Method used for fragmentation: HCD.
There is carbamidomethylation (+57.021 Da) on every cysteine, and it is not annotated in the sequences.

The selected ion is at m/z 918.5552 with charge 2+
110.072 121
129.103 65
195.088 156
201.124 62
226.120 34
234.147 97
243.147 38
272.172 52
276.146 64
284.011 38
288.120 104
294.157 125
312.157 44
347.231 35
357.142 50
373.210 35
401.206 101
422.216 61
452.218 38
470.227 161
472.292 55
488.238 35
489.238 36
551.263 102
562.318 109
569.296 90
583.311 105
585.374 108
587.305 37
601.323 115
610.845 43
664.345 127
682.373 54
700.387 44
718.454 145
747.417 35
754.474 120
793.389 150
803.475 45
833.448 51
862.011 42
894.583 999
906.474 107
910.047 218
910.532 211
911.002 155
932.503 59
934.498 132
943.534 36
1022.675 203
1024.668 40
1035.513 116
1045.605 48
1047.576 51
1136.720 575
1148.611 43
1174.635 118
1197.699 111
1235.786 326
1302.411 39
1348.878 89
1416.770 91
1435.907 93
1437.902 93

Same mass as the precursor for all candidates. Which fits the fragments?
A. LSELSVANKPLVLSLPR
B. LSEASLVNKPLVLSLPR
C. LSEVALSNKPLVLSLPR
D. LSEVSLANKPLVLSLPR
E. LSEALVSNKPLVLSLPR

Answer: B (LSEASLVNKPLVLSLPR). Matched b and y ions by option: 9 for A, 16 for B, 9 for C, 9 for D and 12 for E.

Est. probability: 99%
Ions assigned:
ion	m/z
y2	272.172
y4	472.292
y5	585.374
y8	894.583
y9	1022.675
y10	1136.720
y11	1235.786
y12	1348.878
y13	1435.907
y13^2	718.454
y16^2	862.011
b2	201.124
b4	401.206
b5	488.238
b6	601.323
b7	700.387
b3-H2O	312.157
b5-H2O	470.227
b6-H2O	583.311
b7-H2O	682.373
a4	373.210
prec-NH3^2	910.047
int. NK	243.147
int. SEA	288.120